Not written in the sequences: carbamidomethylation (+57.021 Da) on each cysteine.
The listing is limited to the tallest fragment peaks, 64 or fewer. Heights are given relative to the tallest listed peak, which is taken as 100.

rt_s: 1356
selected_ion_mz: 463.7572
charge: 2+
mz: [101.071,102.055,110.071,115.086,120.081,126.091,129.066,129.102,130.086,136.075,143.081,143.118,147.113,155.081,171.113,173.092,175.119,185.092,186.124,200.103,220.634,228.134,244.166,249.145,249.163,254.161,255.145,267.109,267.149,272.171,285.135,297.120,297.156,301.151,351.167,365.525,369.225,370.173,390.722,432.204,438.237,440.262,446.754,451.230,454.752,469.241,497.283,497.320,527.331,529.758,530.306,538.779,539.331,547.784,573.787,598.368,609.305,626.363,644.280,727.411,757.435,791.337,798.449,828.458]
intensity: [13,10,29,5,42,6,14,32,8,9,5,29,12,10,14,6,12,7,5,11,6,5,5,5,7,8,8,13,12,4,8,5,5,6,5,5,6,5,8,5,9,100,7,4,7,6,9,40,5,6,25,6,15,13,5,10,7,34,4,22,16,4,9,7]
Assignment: GAATSVPAPR
Conf.: 0.99
Could also be: n/a
Calculated mass: 925.4981 Da
Precursor error: +1.9 ppm
Matched intensity: 36%
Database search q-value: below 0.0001
Order taken from the database: G1-A2, P7-A8
Assignments: 175.119 [y1]; 272.171 [y2]; 440.262 [y4]; 539.331 [y5]; 626.363 [y6]; 727.411 [y7]; 798.449 [y8]; 129.066 [b2]; 200.103 [b3]; 301.151 [b4]; 254.161 [y2-H2O]; 255.145 [y2-NH3]; 390.722 [y8-H2O(2+)]; 370.173 [b5-H2O]; 469.241 [b6-H2O]; 101.071 [a2]; 454.752 [parent-H2O(2+)]
Apparently also in the isolation window: FFHETETPRPK/3 at m/z 463.57, with 147.113 [y1]; 244.166 [y2]; 432.204 [b3]; 497.320 [y4]; 598.368 [y5]; 791.337 [b6]; 828.458 [y7]

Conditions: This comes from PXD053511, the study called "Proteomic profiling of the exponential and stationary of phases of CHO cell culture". Sample: Cricetulus griseus. Sample details: strain: CHO-K1GS (non-antibody producing); material: cell pellet; medium: CD FortiCHO with 4 mM L-glutamine; treatment: cycloheximide before harvest; dose: 100 µg/ml for 5 min; time: 96 h (exponential phase). The sample was digested using trypsin. Precursors were fragmented using HCD; instrument: Orbitrap Eclipse.